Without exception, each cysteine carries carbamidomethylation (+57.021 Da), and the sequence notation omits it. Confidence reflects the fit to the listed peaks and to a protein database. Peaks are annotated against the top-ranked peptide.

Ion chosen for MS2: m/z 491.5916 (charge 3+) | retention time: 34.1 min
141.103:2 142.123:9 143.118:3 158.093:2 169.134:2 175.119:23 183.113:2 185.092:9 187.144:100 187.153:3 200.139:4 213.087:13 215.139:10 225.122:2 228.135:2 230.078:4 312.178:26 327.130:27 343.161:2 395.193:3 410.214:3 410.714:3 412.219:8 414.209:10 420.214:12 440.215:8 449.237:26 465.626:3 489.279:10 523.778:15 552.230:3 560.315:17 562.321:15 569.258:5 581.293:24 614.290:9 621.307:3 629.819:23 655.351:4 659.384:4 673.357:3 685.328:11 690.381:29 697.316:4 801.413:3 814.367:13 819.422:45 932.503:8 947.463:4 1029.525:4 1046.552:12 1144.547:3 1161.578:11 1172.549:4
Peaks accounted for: 175.12 (y1 +R) | 312.18 (y2 +H) | 449.24 (y3 +H) | 225.12 (y3++) | 562.32 (y4 +L) | 690.38 (y5 +Q) | 819.42 (y6 +E) | 410.21 (y6++) | 932.50 (y7 +L) | 1046.55 (y8 +N) | 523.78 (y8++) | 629.82 (y10++ +PD) | 420.21 (y10+++) | 215.14 (b2 +TI) | 581.29 (b10++) | 158.09 (y1-NH3) | 673.36 (y5-NH3) | 801.41 (y6-H2O) | 1029.53 (y8-NH3) | 621.31 (y10-NH3++) | 187.14 (a2) | 185.09 (internal-PD-CO) | 200.14 (internal-NL-CO) | 213.09 (internal-PD) | 228.14 (internal-NL) | 230.08 (internal-DN) | 327.13 (internal-PDN) | 343.16 (internal-DNL) | 440.22 (internal-IPDN) | 569.26 (internal-PDNLE) | 697.32 (internal-PDNLEQ)
Putative peptide: TIPDNLEQLHHR
Chance of being right: 0.99
Modifications: none
Molecular formula: C63H101N21O20
Share of listed intensity explained: 77%
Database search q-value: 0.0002

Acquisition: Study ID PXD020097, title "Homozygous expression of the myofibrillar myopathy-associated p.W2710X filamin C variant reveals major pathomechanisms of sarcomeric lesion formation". The sample was sourced from Mus musculus. Conditions of this sample: material: soleus muscle fiber sarcoplasm, laser-microdissected; extract: tryptic digest. Digestion of the proteins employed trypsin. Instrument = Q Exactive.